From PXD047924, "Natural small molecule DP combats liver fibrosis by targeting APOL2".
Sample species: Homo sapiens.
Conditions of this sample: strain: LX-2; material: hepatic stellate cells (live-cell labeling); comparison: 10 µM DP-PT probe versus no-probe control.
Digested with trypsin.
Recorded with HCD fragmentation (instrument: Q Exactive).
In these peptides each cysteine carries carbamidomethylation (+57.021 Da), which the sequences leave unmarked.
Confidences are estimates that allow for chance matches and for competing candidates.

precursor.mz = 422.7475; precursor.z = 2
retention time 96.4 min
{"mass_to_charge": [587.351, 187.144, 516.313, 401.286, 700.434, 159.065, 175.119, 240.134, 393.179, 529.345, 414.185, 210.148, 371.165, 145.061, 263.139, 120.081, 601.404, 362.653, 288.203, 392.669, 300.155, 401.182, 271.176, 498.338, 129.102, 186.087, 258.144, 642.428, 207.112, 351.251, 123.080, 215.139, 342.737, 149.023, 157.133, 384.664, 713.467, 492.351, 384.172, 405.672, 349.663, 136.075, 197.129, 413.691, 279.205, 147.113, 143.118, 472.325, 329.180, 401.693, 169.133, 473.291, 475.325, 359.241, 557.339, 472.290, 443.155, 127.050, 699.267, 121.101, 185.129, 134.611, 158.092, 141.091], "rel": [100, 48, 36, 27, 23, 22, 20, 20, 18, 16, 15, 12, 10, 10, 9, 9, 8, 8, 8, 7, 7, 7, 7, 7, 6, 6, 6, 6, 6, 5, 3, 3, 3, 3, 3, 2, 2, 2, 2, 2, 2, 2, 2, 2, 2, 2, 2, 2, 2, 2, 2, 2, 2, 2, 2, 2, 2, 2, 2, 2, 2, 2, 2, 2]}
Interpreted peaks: 175.119 y1 +R; 288.203 y2 +I; 401.286 y3 +I; 516.313 y4 +D; 587.351 y5 +A; 700.434 y6 +I; 145.061 b1 +(carb)-T; 258.144 b2 +I; 329.180 b3 +A; 158.092 y1-NH3; 271.176 y2-NH3; 240.134 b2-H2O; 157.133 internal IA-CO; 185.129 internal IA; 300.155 internal IAD
Putative IDs: {"(carb)-TIADIIR": 0.90}
Modified residues: carbamylation on the N-terminus | Chemical formula: C36H65N11O12 | Monoisotopic mass: 843.4814 Da | Precursor error: -1.1 ppm | Matched intensity: 49% | Bond coverage: 6 of 6 | Precursor neutral mass: 843.480 Da